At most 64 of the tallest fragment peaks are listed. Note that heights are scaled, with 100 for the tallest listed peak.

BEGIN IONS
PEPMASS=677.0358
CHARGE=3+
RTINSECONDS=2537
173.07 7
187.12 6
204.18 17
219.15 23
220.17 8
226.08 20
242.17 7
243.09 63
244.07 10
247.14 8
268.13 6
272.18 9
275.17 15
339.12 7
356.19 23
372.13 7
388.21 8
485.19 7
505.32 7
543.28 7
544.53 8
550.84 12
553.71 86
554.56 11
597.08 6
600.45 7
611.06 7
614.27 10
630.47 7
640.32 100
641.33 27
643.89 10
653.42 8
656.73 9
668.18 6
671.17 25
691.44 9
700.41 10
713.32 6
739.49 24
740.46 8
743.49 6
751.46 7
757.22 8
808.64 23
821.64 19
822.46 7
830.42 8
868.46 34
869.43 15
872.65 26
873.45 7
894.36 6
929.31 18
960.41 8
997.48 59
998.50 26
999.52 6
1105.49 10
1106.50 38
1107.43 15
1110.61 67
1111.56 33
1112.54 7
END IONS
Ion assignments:
y(2) +GK: 204.18
y(3) +A: 275.17
y(4) +I: 388.21
y(6) +LE: 630.47
y(7) +I: 743.49
y(7)++: 372.13
y(8) +S: 830.42
y(15)++: 808.64
y(16)++ +K: 872.65
y(17)++ +L: 929.31
b(2) +AT: 173.07
b(10)++: 550.84
b(11)++ +V: 600.45
b(12)++ +S: 643.89
b(13)++ +I: 700.41
b(14)++ +L: 757.22
b(15)++ +E: 821.64
y(2)-NH3: 187.12
b(3)-H2O: 268.13
b(13)-H2O++: 691.44
precursor-H2O+++: 671.17
Leading candidate: ATLKDDRGQDVSILEIAGK
Chance of being right: 0.99
Modifications: none; Elemental formula: C86H149N25O31; Explained intensity: 23%; Cleavages seen: 11 of 18; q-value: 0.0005; Protein match: Myomesin-2 (MYOM2, P54296); Location: 1200-1218; Taxon: Homo sapiens

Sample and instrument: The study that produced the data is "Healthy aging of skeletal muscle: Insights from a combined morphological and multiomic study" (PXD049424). The analysed material came from Homo sapiens. Label-free proteomic profiling of healthy human skeletal muscle biopsies from two groups, to describe molecular differences in muscle under physiological conditions. The proteomes of the two groups were compared as part of a combined morphological, transcriptomic and proteomic study. Conditions of this sample: material: skeletal muscle biopsy; clinical group: healthy (no neuromuscular disorder); extract: whole tissue protein lysate, tryptic digest. The proteins had been digested by trypsin. Acquisition details: instrument Orbitrap Fusion Lumos, fragmentation HCD. Low-resolution MS/MS; allow 0.5 m/z on fragment masses.